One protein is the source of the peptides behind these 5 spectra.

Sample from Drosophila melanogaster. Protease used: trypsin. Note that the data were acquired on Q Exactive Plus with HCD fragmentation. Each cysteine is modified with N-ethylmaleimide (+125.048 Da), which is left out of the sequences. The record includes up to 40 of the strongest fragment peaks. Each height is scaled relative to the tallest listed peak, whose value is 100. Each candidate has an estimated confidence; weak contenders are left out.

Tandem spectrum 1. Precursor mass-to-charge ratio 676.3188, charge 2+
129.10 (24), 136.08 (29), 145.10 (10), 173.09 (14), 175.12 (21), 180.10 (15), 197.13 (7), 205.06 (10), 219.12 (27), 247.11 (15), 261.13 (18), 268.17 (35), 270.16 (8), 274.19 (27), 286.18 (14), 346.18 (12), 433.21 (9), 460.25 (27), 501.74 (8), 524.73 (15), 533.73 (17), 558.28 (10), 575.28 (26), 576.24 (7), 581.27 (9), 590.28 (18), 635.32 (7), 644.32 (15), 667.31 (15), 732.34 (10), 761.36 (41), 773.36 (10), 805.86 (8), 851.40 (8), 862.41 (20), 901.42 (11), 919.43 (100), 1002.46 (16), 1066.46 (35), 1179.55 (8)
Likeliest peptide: ATLM[+15.9949]GTWDGEVR
How sure: very strong, 99%
Identified fragments:
919.43	y8+
761.36	y6+
1066.46	y9+
268.17	b3-H2O+
460.25	y4+
274.19	y2+
575.28	y5+
175.12	y1+
862.41	y7+
261.13	LM[+15.9949] internal
590.28	y10++
533.73	y9++
1002.46	y9-CH4SO+
644.32	p-CH4SO++
667.31	p-H2O++
524.73	y9-H2O++
173.09	b2+
286.18	b3+
901.42	y8-H2O+
558.28	y10-CH4SO++
205.06	M[+15.9949]G internal
145.10	a2+
581.27	y10-H2O++
433.21	b4+
1179.55	y10+
501.74	y9-CH4SO++

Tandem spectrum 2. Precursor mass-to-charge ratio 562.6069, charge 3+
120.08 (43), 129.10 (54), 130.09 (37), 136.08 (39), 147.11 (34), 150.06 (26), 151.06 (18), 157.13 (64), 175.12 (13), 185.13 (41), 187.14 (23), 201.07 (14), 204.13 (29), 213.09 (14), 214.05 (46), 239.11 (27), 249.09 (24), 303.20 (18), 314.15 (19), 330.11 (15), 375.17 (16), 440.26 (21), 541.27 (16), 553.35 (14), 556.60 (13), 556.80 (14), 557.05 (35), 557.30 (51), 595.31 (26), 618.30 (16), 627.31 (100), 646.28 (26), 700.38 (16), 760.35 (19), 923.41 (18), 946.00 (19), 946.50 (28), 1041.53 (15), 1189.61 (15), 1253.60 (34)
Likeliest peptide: LATM[+15.9949]PDCLM[+15.9949]IHVGK
How sure: very strong, 99%
Identified fragments:
627.31	y10++
157.13	a2+
129.10	y1-H2O+
185.13	b2+
130.09	y1-NH3+
147.11	y1+
1253.60	y10+
204.13	y2+
595.31	y10-CH4SO++
249.09	TM[+15.9949] internal
440.26	y4+
303.20	y3+
700.38	y6+
541.27	p-CH4SO+++
618.30	y10-H2O++
1041.53	y8+
1189.61	y10-CH4SO+
553.35	y5+
213.09	PD internal
556.60	p-H2O+++

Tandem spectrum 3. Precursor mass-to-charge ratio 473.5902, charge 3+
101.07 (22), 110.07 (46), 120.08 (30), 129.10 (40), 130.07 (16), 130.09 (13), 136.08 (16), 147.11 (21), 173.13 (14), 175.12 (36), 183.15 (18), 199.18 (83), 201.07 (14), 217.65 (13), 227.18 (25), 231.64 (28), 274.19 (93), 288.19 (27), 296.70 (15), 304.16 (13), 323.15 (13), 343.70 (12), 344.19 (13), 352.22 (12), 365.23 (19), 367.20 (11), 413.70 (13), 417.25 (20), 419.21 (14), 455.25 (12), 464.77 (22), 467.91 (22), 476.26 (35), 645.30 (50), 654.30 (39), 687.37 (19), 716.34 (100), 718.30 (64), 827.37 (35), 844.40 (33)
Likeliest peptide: HKVPLQACLER
How sure: very strong, 99%
Identified fragments:
716.34	y5+
645.30	y4+
110.07	immonium H
175.12	y1+
827.37	y6-NH3+
844.40	y6+
231.64	b4++
288.19	b5++
101.07	immonium Q
467.91	p-NH3+++
417.25	y3+
365.23	b3+
413.70	y6-H2O++
304.16	y2+
323.15	y4++
352.22	b6++
343.70	b6-NH3++

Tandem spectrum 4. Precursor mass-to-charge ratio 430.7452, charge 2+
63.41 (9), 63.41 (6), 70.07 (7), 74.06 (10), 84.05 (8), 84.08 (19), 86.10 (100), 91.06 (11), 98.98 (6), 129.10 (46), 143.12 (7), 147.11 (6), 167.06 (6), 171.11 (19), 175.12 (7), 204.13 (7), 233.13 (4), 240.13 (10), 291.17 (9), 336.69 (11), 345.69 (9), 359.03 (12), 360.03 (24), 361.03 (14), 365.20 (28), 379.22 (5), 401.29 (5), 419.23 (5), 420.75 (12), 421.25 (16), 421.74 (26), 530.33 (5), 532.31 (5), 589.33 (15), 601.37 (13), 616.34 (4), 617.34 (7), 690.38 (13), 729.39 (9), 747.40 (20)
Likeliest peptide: LGTGLQSGK
How sure: very strong, 99%
Identified fragments:
86.10	immonium L/I
129.10	y1-H2O+
365.20	y8-H2O++
421.74	p-H2O++
747.40	y8+
84.08	immonium K-NH3
171.11	b2+
589.33	y6+
690.38	y7+
336.69	y7-H2O++
74.06	immonium T
291.17	y3+
729.39	y8-H2O+
345.69	y7++
84.05	immonium Q-NH3
204.13	y2+
143.12	a2+
147.11	y1+
419.23	y4+
532.31	y5+

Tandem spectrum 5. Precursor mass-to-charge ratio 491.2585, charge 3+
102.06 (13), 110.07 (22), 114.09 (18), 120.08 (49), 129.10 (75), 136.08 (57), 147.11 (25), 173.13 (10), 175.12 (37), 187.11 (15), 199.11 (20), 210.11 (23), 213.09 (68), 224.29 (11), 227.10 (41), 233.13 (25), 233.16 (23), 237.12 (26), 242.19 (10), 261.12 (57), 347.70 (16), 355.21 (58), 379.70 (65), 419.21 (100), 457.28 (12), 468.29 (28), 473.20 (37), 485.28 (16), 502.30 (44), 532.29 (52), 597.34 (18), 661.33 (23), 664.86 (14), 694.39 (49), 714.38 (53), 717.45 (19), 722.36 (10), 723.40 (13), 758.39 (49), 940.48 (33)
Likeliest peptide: KLPYPDPELPM[+15.9949]R
How sure: very strong, 99%
Identified fragments:
419.21	y3+
213.09	PD internal
379.70	y6++
355.21	y3-CH4SO+
136.08	immonium Y
261.12	PY internal
714.38	b6+
532.29	y4+
694.39	y6-CH4SO+
758.39	y6+
502.30	b4+
227.10	PE internal
473.20	PYPD internal
175.12	y1+
940.48	b8+
468.29	y4-CH4SO+
233.13	PY-CO internal
210.11	y3++
661.33	y5+
199.11	PE-CO internal
597.34	y5-CH4SO+
347.70	y6-CH4SO++
485.28	b4-NH3+
102.06	immonium E
242.19	b2+

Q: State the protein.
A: Ubiquitin carboxyl-terminal hydrolase (Usp5, Q9VZU7).

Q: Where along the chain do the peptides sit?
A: KLPYPDPELPMR (136-147), ATLMGTWDGEVR (168-179), LGTGLQSGK (387-395), HKVPLQACLER (527-537), LATMPDCLMIHVGK (564-577).

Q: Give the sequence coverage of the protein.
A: Of 827 residues, they cover 58 (7%).